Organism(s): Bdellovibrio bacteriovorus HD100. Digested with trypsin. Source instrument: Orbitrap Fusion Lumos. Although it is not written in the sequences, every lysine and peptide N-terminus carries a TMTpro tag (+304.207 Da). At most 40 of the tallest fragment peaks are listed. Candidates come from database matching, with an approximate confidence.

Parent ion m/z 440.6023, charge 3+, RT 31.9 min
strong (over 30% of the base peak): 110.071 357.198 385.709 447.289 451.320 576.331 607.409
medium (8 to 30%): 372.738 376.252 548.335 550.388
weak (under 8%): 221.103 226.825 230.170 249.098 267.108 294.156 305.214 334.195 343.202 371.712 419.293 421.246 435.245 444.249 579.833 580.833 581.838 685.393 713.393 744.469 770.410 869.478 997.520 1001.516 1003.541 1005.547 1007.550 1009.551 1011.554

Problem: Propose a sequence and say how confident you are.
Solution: AAEHGVK (prob. 99%)

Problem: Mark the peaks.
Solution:
* 110.071 = H immonium
* 249.098 = int(EH-H2O)
* 267.108 = int(EH)
* 294.156 = int(HGV)
* 305.214 = cleaved tag
* 357.198 = b(4)^2
* 372.738 = y(4)^2
* 376.252 = b(1)
* 385.709 = b(5)^2
* 419.293 = a(2)
* 435.245 = b(6)^2
* 447.289 = b(2)
* 451.320 = y(1)
* 548.335 = a(3)
* 550.388 = y(2)
* 576.331 = b(3)
* 607.409 = y(3)
* 685.393 = a(4)
* 713.393 = b(4)
* 744.469 = y(4)
* 770.410 = b(5)
* 869.478 = b(6)